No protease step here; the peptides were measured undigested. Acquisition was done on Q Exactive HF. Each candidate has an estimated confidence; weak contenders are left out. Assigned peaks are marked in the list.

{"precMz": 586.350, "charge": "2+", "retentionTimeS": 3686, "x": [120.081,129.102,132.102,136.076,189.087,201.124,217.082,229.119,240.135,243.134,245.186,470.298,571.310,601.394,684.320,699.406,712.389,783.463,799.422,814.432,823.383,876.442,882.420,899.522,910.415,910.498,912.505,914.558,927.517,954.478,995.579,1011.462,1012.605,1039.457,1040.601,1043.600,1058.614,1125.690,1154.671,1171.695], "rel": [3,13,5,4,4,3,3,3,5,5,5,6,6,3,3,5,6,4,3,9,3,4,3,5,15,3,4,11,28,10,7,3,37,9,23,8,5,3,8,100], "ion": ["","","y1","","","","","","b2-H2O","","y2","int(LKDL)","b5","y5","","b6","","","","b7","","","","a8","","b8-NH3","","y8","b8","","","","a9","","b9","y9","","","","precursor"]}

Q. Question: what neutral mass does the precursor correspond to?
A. (m/z − 1.00728) × 2 = 1170.685 Da.

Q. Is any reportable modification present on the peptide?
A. None.

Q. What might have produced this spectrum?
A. KEAELKDLLL
Certainty: 99%
Lower-ranked matches: none close

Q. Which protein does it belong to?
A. Wee1-like protein kinase (WEE1, P30291), residues 399 to 408.

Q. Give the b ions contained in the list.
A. b5, b6, b7, b8 and b9.